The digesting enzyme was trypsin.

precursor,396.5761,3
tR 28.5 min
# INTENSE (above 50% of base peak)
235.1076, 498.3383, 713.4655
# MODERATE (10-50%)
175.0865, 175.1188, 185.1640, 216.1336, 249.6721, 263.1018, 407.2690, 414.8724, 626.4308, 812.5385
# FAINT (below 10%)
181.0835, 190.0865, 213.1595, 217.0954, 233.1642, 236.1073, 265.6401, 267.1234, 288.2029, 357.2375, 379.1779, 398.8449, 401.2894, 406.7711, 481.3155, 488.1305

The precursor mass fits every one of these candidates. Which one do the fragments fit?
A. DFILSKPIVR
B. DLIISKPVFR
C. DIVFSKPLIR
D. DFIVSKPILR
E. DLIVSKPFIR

D, that is, DFIVSKPILR. b and y ions matched to peaks: 4 for A, 1 for B, 8 for C, 11 for D and 2 for E.

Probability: 0.99
Assignments: 175.12 (y1), 288.20 (y2), 401.29 (y3), 498.34 (y4), 249.67 (y4²⁺), 626.43 (y5), 713.47 (y6), 357.24 (y6²⁺), 812.54 (y7), 406.77 (y7²⁺), 263.10 (b2), 481.32 (y4-NH3), 235.11 (a2), 185.16 (int. IV-CO), 213.16 (int. IV), 216.13 (int. SK)